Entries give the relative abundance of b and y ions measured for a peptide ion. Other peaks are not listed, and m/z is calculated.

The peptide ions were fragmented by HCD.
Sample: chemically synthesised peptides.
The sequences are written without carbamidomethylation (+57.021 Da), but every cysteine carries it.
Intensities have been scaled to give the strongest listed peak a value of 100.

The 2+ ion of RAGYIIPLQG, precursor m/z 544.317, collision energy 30
204.098	27	y2
317.182	3	y3
337.703	6	b6++
386.229	6	b7++
414.235	27	y4
448.230	2	b4
527.319	2	y5
561.314	17	b5
674.398	100	b6
884.535	30	b8

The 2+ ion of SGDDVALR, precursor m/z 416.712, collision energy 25
145.061	46	b2
175.119	15	y1
260.088	33	b3
288.203	14	y2
359.240	100	y3
373.196	3	y7++
375.115	33	b4
458.309	50	y4
474.183	5	b5
573.336	71	y5
688.362	80	y6
745.384	44	y7

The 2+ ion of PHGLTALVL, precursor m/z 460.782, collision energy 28
132.102	22	y1
231.170	30	y2
235.119	3	b2
289.158	1	b6++
292.140	2	b3
345.700	8	b7++
395.235	3	b8++
405.224	4	b4
506.272	3	b5
577.309	35	b6
690.393	100	b7
789.462	26	b8

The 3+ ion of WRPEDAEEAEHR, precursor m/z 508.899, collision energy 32
156.593	12	y2++
175.119	31	y1
221.114	3	y3++
256.632	17	y4++
312.178	55	y2
321.154	10	y5++
342.659	13	b5++
343.188	22	b2
378.177	19	b6++
385.675	6	y6++
421.194	8	y7++
441.220	46	y3
442.698	13	b7++
507.220	11	b8++
512.258	89	y4
569.283	16	b4
591.755	5	y10++
641.300	100	y5
669.805	9	y11++
684.310	92	b5
755.347	77	b6
770.343	27	y6
841.380	5	y7
884.390	50	b7
1013.432	15	b8
1084.469	3	b9
1085.449	3	y9